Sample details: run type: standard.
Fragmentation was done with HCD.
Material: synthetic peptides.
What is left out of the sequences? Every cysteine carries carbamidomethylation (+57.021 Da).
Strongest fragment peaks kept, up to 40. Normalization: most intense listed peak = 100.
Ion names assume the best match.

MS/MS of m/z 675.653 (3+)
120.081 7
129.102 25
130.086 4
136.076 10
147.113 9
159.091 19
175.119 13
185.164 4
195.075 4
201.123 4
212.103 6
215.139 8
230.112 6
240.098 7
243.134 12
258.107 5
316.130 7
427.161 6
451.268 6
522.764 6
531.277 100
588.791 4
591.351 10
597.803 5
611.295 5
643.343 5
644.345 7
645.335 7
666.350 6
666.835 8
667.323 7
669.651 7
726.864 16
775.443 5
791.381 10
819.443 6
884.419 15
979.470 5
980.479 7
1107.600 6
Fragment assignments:
m/z 175.119: y(1)+
m/z 451.268: y(3)+
m/z 531.277: y(8)++
m/z 588.791: y(9)++
m/z 645.335: y(10)++
m/z 726.864: y(11)++
m/z 791.381: y(12)++
m/z 884.419: y(13)++
m/z 258.107: b(2)+
m/z 522.764: y(8)-NH3++
m/z 240.098: b(2)-H2O+
m/z 427.161: b(3)-NH3+
m/z 230.112: a(2)+
m/z 669.651: precursor-H2O+++
m/z 212.103: PN internal
m/z 316.130: EW internal
m/z 136.076: immonium Y
m/z 159.091: immonium W
Putative peptide: QEWEYLDPNQRDLYR (0.99)
Monoisotopic mass: 2023.9388 Da | Measured neutral mass: 2023.937 Da | Stretches of unproven order: Q1-E2, P8-D12, L13-Y14